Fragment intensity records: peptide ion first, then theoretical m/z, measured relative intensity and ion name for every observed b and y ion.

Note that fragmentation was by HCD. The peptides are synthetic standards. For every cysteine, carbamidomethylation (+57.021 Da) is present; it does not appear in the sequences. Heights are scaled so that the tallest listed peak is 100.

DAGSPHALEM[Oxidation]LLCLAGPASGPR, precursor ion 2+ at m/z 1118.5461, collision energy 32
[175.119, 10] "y1"
[187.071, 7] "b2"
[244.093, 9] "b3"
[272.172, 8] "y2"
[329.193, 17] "y3"
[331.125, 17] "b4"
[565.237, 60] "b6"
[584.315, 38] "y6"
[636.274, 97] "b7"
[641.337, 97] "y7"
[712.374, 59] "y8"
[749.358, 67] "b8"
[825.458, 45] "y9"
[878.400, 50] "b9"
[904.961, 13] "y17(2+)"
[953.487, 100] "y18(2+)"
[985.488, 94] "y10"
[997.003, 9] "y19(2+)"
[1025.436, 21] "b10"
[1061.033, 26] "y21(2+)"
[1098.572, 81] "y11"
[1138.520, 12] "b11"
[1211.656, 53] "y12"
[1251.604, 20] "b12"
[1358.692, 26] "y13"
[1487.734, 48] "y14"
[1524.719, 7] "b14"
[1595.756, 11] "b15"
[1600.819, 42] "y15"
[1652.777, 8] "b16"
[1671.856, 35] "y16"
[1808.915, 8] "y17"

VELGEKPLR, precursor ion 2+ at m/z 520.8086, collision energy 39
[175.119, 27] "y1"
[229.118, 62] "b2"
[257.179, 3] "y4(2+)"
[288.203, 2] "y2"
[350.211, 30] "y6(2+)"
[385.256, 51] "y3"
[406.753, 43] "y7(2+)"
[471.274, 11] "y8(2+)"
[513.351, 51] "y4"
[642.393, 16] "y5"
[699.415, 100] "y6"
[812.499, 83] "y7"
[941.541, 25] "y8"

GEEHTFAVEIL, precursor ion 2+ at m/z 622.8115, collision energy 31
[132.102, 23] "y1"
[187.071, 2] "b2"
[245.186, 30] "y2"
[374.229, 2] "y3"
[386.667, 3] "b7(2+)"
[436.201, 4] "b8(2+)"
[453.173, 7] "b4"
[500.722, 4] "b9(2+)"
[554.221, 16] "b5"
[701.289, 13] "b6"
[772.326, 39] "b7"
[871.394, 44] "b8"
[1000.437, 100] "b9"
[1113.521, 8] "b10"

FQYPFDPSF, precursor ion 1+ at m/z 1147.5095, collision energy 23
[276.134, 9] "b2"
[350.171, 9] "y3"
[439.198, 24] "b3"
[465.198, 5] "y4"
[536.250, 2] "b4"
[683.319, 5] "b5"
[709.319, 100] "y6"
[798.346, 54] "b6"
[872.383, 49] "y7"
[895.398, 2] "b7"
[982.430, 7] "b8"

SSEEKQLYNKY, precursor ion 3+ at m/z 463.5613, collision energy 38
[175.071, 64] "b2"
[182.081, 41] "y1"
[294.145, 3] "y4(2+)"
[304.114, 8] "b3"
[310.176, 100] "y2"
[424.219, 50] "y3"
[433.157, 14] "b4"
[478.764, 6] "y7(2+)"
[543.285, 5] "y8(2+)"
[561.251, 6] "b5"
[587.282, 39] "y4"
[689.310, 33] "b6"
[700.366, 15] "y5"
[802.394, 4] "b7"
[828.425, 9] "y6"
[956.520, 7] "y7"
[1085.563, 3] "y8"

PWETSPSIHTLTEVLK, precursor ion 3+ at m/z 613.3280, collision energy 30
[147.113, 44] "y1"
[260.197, 30] "y2"
[284.139, 98] "b2"
[359.265, 10] "y3"
[413.182, 36] "b3"
[470.777, 36] "y8(2+)"
[488.308, 6] "y4"
[514.230, 8] "b4"
[518.248, 16] "b9(2+)"
[527.319, 6] "y9(2+)"
[568.772, 10] "b10(2+)"
[570.835, 2] "y10(2+)"
[589.356, 12] "y5"
[601.262, 16] "b5"
[619.361, 72] "y11(2+)"
[625.314, 4] "b11(2+)"
[662.877, 34] "y12(2+)"
[675.838, 6] "b12(2+)"
[702.440, 20] "y6"
[713.401, 62] "y13(2+)"
[740.359, 28] "b13(2+)"
[777.922, 100] "y14(2+)"
[785.346, 10] "b7"
[789.894, 16] "b14(2+)"
[803.487, 54] "y7"
[870.962, 66] "y15(2+)"
[898.430, 8] "b8"
[940.546, 44] "y8"
[1140.662, 4] "y10"
[1237.715, 20] "y11"
[1324.747, 8] "y12"
[1425.795, 8] "y13"

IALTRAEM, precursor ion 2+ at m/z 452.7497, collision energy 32
[150.058, 5] "y1"
[185.128, 25] "b2"
[506.239, 4] "y4"
[607.287, 31] "y5"
[720.371, 100] "y6"
[755.441, 5] "b7"
[791.408, 89] "y7"

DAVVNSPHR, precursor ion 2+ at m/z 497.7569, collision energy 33
[175.119, 16] "y1"
[187.071, 51] "b2"
[286.140, 33] "b3"
[404.725, 5] "y7(2+)"
[409.231, 15] "y3"
[496.263, 23] "y4"
[610.306, 80] "y5"
[709.374, 100] "y6"
[808.442, 19] "y7"

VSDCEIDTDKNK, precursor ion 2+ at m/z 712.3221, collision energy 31
[147.113, 13] "y1"
[187.108, 23] "b2"
[261.156, 29] "y2"
[302.135, 13] "b3"
[389.251, 31] "y3"
[462.165, 9] "b4"
[504.278, 15] "y4"
[561.758, 51] "y9(2+)"
[591.208, 19] "b5"
[605.325, 40] "y5"
[619.272, 58] "y10(2+)"
[662.788, 100] "y11(2+)"
[704.292, 17] "b6"
[720.352, 75] "y6"
[819.319, 9] "b7"
[833.436, 58] "y7"
[920.367, 2] "b8"
[962.479, 37] "y8"
[1035.394, 4] "b9"
[1122.510, 23] "y9"
[1163.489, 2] "b10"
[1237.536, 28] "y10"
[1277.531, 3] "b11"
[1324.568, 18] "y11"

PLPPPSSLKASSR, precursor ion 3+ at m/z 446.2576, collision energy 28
[211.144, 13] "b2"
[420.220, 4] "y4"
[466.762, 14] "y9(2+)"
[515.288, 48] "y10(2+)"
[548.315, 2] "y5"
[563.814, 100] "y11(2+)"
[620.356, 2] "y12(2+)"
[932.516, 9] "y9"
[1029.569, 3] "y10"

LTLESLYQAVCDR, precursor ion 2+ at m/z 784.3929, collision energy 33
[175.119, 18] "y1"
[215.139, 35] "b2"
[290.146, 7] "y2"
[328.223, 3] "b3"
[450.177, 33] "y3"
[457.266, 5] "b4"
[544.298, 5] "b5"
[549.245, 24] "y4"
[620.282, 44] "y5"
[657.382, 2] "b6"
[748.341, 44] "y6"
[911.404, 100] "y7"
[1024.488, 31] "y8"
[1111.520, 64] "y9"
[1240.563, 36] "y10"
[1353.647, 17] "y11"
[1454.694, 3] "y12"

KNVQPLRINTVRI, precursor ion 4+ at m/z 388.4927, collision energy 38
[132.102, 7] "y1"
[243.145, 31] "b2"
[288.203, 25] "y2"
[342.214, 62] "b3"
[387.271, 20] "y3"
[418.759, 4] "b7(2+)"
[436.277, 55] "y7(2+)"
[470.272, 4] "b4"
[488.319, 11] "y4"
[492.819, 35] "y8(2+)"
[532.322, 9] "b9(2+)"
[541.346, 100] "y9(2+)"
[567.325, 4] "b5"
[602.362, 25] "y5"
[715.446, 18] "y6"
[836.510, 2] "b7"

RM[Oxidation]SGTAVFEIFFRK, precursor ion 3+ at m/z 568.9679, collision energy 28
[147.113, 7] "y1"
[275.126, 2] "b5(2+)"
[299.179, 7] "y4(2+)"
[303.214, 5] "y2"
[310.645, 8] "b6(2+)"
[355.721, 22] "y5(2+)"
[360.179, 18] "b7(2+)"
[420.242, 14] "y6(2+)"
[433.713, 17] "b8(2+)"
[450.282, 25] "y3"
[493.777, 59] "y7(2+)"
[498.234, 18] "b9(2+)"
[543.311, 10] "y8(2+)"
[549.245, 9] "b5"
[554.776, 6] "b10(2+)"
[578.829, 3] "y9(2+)"
[597.351, 85] "y4"
[620.282, 86] "b6"
[710.435, 59] "y5"
[719.350, 100] "b7"
[779.895, 6] "b13(2+)"
[839.477, 49] "y6"
[866.419, 20] "b8"
[986.546, 41] "y7"
[995.461, 30] "b9"
[1085.614, 3] "y8"
[1108.546, 3] "b10"